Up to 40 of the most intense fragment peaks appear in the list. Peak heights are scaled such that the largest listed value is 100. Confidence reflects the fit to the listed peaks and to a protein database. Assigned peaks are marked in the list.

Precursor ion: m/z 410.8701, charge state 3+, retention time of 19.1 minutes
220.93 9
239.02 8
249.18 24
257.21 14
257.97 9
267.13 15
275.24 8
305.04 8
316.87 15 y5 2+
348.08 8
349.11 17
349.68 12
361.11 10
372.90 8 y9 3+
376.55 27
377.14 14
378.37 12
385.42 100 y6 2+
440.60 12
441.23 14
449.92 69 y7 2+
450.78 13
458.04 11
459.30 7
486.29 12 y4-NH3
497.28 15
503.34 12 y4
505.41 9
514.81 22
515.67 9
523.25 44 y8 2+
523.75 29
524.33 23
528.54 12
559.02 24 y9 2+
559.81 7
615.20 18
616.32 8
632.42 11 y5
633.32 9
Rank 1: GGAFEHEATRR, secure, 99%
Modified residues: none | Elemental formula: C51H79N19O17 | Calculated monoisotopic mass: 1229.5901 Da | Precursor error: -1.3 ppm | Cleavages seen: 6 of 10 | Residues whose order the peaks leave open: A8-R11

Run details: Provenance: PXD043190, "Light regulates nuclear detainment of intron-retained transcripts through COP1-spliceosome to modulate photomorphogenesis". Organism of origin: Arabidopsis thaliana. The sample: genotype: DCS6 overexpression (YFP tag); treatment: immunoprecipitation bait DCS6 (YFP tag). Proteolytic enzyme: trypsin. Peptides were fragmented with HCD and the spectra were recorded on Orbitrap Fusion. Fragments were measured at unit resolution, so match them within 0.5 m/z.